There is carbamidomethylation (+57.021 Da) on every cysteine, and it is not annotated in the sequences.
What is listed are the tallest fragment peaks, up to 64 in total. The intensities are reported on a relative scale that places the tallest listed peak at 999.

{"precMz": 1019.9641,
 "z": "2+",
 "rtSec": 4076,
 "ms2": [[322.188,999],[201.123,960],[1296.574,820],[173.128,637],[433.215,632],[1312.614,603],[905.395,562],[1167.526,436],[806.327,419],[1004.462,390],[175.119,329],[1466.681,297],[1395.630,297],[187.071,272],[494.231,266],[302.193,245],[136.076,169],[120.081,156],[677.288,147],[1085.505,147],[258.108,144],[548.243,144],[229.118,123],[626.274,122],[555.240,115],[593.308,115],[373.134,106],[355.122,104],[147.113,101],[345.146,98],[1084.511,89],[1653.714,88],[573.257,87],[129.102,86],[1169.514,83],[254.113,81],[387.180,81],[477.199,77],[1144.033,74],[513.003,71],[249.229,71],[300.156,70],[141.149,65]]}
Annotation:
| m/z | ion |
|---|---|
| 175.119 | y1 +R |
| 433.215 | y4 +SNG |
| 548.243 | y5 +D |
| 677.288 | y6 +E |
| 806.327 | y7 +E |
| 905.395 | y8 +V |
| 1004.462 | y9 +V |
| 1167.526 | y10 +Y |
| 1296.574 | y11 +E |
| 1395.630 | y12 +V |
| 1466.681 | y13 +A |
| 201.123 | b2 +SL |
| 573.257 | b6 |
| 555.240 | b6-H2O |
| 626.274 | b7-H2O |
| 173.128 | a2 |
| 187.071 | internal AD |
| 229.118 | internal VE |
| 258.108 | internal GEA |
| 300.156 | internal LAD |
| 373.134 | internal ADGE |
| 136.076 | immonium Y |
Best match: SLADGEAVEYVVEEDSNGR
Conf.: confident, 99%
Theoretical neutral mass: 2037.9127 Da; Precursor mass error: +0.5 ppm; Matched intensity: 66%; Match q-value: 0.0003; Protein: CSD domain-containing protein (PTTT1_LOCUS41970, A0A8J9X8C8); Residues: 45-63; Organism: Phaeodactylum tricornutum; Precursor neutral mass: 2037.914 Da; Order not fixed by the main ion series: S1-L2, A3-E6, S16-G18

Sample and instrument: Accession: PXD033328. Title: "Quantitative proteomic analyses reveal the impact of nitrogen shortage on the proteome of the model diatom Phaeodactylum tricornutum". Taxonomy: Phaeodactylum tricornutum. Sample details: strain: Pt1 CCMP2561; material: cells; time: 7 days. Peptides were produced with trypsin as the protease. The fragmentation method was HCD, and the measurements were made on Q Exactive HF.